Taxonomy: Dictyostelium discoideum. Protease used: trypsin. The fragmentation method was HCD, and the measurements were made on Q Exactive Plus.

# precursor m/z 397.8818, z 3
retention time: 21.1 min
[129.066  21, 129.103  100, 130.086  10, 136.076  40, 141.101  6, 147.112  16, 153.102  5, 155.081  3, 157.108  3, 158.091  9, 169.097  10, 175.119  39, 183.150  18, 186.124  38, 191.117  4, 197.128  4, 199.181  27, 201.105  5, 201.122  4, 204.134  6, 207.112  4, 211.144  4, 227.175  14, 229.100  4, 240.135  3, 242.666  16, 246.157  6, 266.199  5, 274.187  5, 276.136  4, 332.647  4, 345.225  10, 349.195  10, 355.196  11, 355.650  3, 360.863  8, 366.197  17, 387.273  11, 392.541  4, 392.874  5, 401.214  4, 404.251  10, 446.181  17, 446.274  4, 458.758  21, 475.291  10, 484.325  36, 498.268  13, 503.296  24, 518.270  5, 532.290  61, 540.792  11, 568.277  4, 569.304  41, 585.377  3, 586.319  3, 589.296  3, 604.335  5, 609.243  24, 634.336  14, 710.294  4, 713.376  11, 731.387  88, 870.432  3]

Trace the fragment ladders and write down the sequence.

The neutral mass calculated from the precursor m/z 397.8818 and charge 3+ is 1190.624 Da.

y series, read from the C-terminus, beginning at water plus a proton (19.018):
y1 175.119: +156.101 = R
y2 246.157: +71.038 = A
y3 345.225: +99.068 = V
y4 446.274: +101.049 = T
y5 503.296: +57.022 = G
y6 634.336: +131.040 = M
y7 731.387: +97.051 = P
Final y -> MH+: 460.24 = an unassigned stretch

b ladder, starting at 1.007 for a proton, read from the N-terminus:
b 129.066: +128.059 = a gap, perhaps Q, or A + G
b 276.136: +147.070 = F

Joining the ladders at b 276.136 and y 731.387: 185.12 = a gap, perhaps G + K

Putting the steps together: <128.059>F<185.12>PMGTVAR. This is not a full sequence.

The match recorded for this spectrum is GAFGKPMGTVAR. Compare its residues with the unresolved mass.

128.059 Da is GA, whose residues add up to 128.059.
185.12 Da is GK, whose residues add up to 185.116.
Calculated mass 1190.623 Da; observed 1190.624 Da.

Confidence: very strong
Fragment assignments:
* 129.066 = b2
* 157.108 = y1-18
* 158.091 = y1-17
* 175.119 = y1
* 246.157 = y2
* 276.136 = b3
* 345.225 = y3
* 355.196 = y10^3+
* 366.197 = y7^2+
* 446.274 = y4
* 458.758 = y9^2+
* 503.296 = y5
* 532.290 = y10^2+
* 634.336 = y6
* 713.376 = y7-18
* 731.387 = y7